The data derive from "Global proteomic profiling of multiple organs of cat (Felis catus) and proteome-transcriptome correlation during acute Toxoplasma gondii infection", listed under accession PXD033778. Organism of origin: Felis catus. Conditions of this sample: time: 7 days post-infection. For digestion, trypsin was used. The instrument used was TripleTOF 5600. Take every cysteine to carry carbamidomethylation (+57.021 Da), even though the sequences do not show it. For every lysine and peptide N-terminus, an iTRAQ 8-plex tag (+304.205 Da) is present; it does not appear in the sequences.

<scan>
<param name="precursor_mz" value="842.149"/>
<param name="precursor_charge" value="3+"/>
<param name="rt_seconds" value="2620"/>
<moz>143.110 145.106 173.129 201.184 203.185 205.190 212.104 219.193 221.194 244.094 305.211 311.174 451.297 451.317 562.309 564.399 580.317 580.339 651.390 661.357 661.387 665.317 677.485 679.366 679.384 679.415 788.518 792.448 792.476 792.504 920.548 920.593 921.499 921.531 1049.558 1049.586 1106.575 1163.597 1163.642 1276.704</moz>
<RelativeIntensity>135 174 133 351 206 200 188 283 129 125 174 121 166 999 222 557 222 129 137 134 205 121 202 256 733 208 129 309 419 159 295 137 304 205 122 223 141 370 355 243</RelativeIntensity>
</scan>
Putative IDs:
#1 STSVIEQGGIQTVDQLIK [0.99]
Modifications: only the fixed ones; Theoretical neutral mass: 2523.4369 Da; Matched intensity: 51%; Bonds covered: 10 of 17; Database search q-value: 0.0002; From protein: BRO1 domain-containing protein (PDCD6IP, A0ABI7WEA7); Measured neutral mass: 2523.425 Da; Order taken from the database: S1-S3, Q11-Q15
Peak assignments: 451.32 is y1 +K; 564.40 is y2 +I; 677.49 is y3 +L; 580.32 is b3 +STS; 679.38 is b4 +V; 792.48 is b5 +I; 921.53 is b6 +E; 1049.59 is b7 +Q; 1163.64 is b9 +GG; 1276.70 is b10 +I; 788.52 is y4-NH3; 562.31 is b3-H2O; 661.39 is b4-H2O; 244.09 is DQ internal; 305.21 is tag ion